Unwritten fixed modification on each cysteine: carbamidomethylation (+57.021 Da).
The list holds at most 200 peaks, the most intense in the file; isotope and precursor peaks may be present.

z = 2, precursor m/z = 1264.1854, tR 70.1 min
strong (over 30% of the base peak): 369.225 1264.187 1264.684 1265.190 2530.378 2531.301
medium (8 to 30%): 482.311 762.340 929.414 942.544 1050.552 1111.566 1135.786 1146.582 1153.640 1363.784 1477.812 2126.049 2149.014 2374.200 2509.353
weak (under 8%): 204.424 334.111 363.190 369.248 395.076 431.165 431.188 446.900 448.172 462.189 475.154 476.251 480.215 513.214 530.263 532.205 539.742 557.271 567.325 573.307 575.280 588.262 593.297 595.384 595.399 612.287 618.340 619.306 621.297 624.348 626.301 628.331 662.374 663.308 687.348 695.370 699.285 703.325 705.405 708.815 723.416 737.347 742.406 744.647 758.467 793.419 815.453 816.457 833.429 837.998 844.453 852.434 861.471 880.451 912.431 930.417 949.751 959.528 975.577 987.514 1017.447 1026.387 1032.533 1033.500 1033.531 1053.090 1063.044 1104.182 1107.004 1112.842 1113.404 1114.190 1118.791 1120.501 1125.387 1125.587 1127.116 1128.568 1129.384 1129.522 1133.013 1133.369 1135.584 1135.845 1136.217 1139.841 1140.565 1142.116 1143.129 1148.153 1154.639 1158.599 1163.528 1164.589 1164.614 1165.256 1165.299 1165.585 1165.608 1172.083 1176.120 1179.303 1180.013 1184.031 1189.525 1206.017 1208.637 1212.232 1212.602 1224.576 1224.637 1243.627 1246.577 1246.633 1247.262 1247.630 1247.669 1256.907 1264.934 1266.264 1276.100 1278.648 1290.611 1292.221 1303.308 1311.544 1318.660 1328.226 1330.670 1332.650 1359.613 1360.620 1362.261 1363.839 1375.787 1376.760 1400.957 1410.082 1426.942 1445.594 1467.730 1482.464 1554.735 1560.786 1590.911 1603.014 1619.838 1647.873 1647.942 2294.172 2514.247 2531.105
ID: FSTSGLSISGLNPLPNPSYLLPPR
Estimated confidence: 0.90
Alternatives: -
Mods: none
Elemental formula: C116H183N29O34
Error: +3.2 ppm
Share of listed intensity explained: 42%
Bonds covered: 14 of 23
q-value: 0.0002
Protein's organism: Homo sapiens
Precursor neutral mass: 2526.356 Da
Stretches of unproven order: F1-S4, S7-I8, P13-L14, P15-N16, P17-S18, P22-R24
Explained peaks: 369.225 y3+, 480.215 b5+, 482.311 y4+, 575.280 b6-H2O+, 593.297 b6+, 595.399 y5+, 758.467 y6+, 793.419 b8+, 815.453 y15-H2O++, 880.451 b9+, 942.544 y8+, 959.528 y18-NH3++, 1032.533 b11-H2O+, 1033.531 b11-H2O+ isotope, 1050.552 b11+, 1053.090 y20++, 1146.582 b12-H2O+, 1153.640 y10+, 1154.639 y10+ isotope, 1164.589 b12+, 1243.627 b13-H2O+, 1264.187 p++, 1264.684 p++ isotope, 1265.190 p++ 2nd isotope, 1363.784 y12+, 1477.812 y13+, 1590.911 y14+, 1647.942 y15+

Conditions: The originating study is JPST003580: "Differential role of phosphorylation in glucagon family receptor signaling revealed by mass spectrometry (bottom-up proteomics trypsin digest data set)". Taxon: Homo sapiens. Sample conditions: strain: FreeStyle 293-F; material: cells; treatment: biotinylated GCGR antagonist; dose: 1 µM; time: 10 min. The digest was prepared with trypsin.